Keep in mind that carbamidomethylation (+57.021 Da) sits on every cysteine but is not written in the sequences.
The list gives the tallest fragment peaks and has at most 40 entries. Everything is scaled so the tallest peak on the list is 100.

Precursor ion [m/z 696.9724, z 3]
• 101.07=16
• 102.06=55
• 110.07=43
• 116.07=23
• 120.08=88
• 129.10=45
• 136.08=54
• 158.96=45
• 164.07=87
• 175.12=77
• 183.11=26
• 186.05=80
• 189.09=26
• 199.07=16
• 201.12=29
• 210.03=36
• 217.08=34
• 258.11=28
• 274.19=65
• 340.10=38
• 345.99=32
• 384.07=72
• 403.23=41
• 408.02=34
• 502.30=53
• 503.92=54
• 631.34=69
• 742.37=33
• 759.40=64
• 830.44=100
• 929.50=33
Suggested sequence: TSSMMM[+15.9949]MGASEVAQEVEVR
Confidence in the match: doubtful
Runners-up: TSSMMMM[+15.9949]GASEVAQEVEVR (doubtful); TSSMM[+15.9949]MMGASEVAQEVEVR (doubtful); TSSM[+15.9949]MMMGASEVAQEVEVR (doubtful)
The fragments leave the site open.
Ions assigned for the first candidate: imm Q 101.07 | imm E 102.06 | y1 175.12 | b2 189.09 | b3-H2O 258.11 | y2 274.19 | y3 403.23 | y4 502.30 | y5 631.34 | y6-NH3 742.37 | y6 759.40 | y7 830.44 | y8 929.50

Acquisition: The sample derives from Rattus norvegicus. The sample: method: nanoLC-MS/MS, data-dependent acquisition, label-free. Cleavage enzyme: trypsin.